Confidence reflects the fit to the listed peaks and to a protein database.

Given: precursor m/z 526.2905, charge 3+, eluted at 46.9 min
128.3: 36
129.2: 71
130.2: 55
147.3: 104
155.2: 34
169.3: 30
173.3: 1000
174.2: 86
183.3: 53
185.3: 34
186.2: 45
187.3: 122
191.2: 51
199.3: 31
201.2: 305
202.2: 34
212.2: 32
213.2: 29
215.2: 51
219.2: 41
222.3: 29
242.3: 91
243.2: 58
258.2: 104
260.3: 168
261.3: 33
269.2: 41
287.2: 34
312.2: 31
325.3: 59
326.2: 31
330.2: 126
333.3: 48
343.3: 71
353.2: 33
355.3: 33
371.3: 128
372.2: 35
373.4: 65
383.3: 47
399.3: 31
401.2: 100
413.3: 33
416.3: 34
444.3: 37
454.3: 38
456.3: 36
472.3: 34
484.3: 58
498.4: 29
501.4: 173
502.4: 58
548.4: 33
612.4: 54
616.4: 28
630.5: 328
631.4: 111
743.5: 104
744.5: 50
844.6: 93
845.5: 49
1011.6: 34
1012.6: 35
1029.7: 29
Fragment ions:
129.2 → y1-H2O
147.3 → y1
173.3 → a2
183.3 → b2-H2O
187.3 → y3++
201.2 → b2
242.3 → y2-H2O
260.3 → y2
330.2 → b3
373.4 → y3
383.3 → b4-H2O
401.2 → b4
444.3 → y4
501.4 → y5
502.4 → y5 isotope
548.4 → b5
612.4 → y6-H2O
630.5 → y6
631.4 → y6 isotope
743.5 → y7
744.5 → y7 isotope
844.6 → y8
845.5 → y8 isotope
1029.7 → y10
Call: SIEAFGQTIEGAIIK
Est. probability: 99%
Not ruled out: none in contention
Elemental formula: C71H117N17O23 | Precursor error: -0.7 ppm | Share of listed intensity explained: 66% | Bonds covered: 12 of 14 | From protein: Very long-chain specific acyl-CoA dehydrogenase, mitochondrial (LOC412025, A0A7M7GP99) | Location: 518-532 | Measured neutral mass: 1575.850 Da | Order taken from the database: S1-I2, G6-Q7

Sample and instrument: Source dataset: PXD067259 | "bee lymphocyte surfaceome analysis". Derived from Apis mellifera. Conditions of this sample: material: hemocytes; extract: cell-surface tryptic shaving peptides. The enzyme used for digestion was trypsin. Spectra were recorded on Orbitrap Exploris 240 using HCD fragmentation. Fragment masses are of low resolution, good to about 0.5 m/z.